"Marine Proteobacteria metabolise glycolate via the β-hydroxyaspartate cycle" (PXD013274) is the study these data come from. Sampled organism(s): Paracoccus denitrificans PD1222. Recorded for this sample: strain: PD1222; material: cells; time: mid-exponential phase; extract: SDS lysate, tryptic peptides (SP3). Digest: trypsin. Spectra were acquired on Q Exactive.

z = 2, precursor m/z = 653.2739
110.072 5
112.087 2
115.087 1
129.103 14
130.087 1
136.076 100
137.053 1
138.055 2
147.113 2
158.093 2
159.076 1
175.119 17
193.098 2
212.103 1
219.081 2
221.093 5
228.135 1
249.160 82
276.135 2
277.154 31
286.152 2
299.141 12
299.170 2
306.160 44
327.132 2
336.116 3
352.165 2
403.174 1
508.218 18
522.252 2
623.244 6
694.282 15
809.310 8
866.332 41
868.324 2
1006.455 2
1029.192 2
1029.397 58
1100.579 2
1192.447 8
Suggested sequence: IYYGDADSDMR (99%)
Modified residues: none; Precursor error: -0.8 ppm; Share of listed intensity explained: 90%; Bonds covered: 9 of 10; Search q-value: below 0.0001; Protein match: Class B acid phosphatase (Pden_4654, A1BB21); Taxon: Paracoccus denitrificans; Measured neutral mass: 1304.533 Da
Peaks accounted for:
175.119  y1+
306.160  y2+
508.218  y4+
623.244  y5+
694.282  y6+
809.310  y7+
866.332  y8+
1029.397  y9+
1192.447  y10+
277.154  b2+
158.093  y1-NH3+
403.174  y3-H2O+
249.160  a2+
193.098  internal YG-CO
221.093  internal YG
299.141  internal YY-CO
327.132  internal YY
336.116  internal YGD
112.087  imm. R-NH3
136.076  imm. Y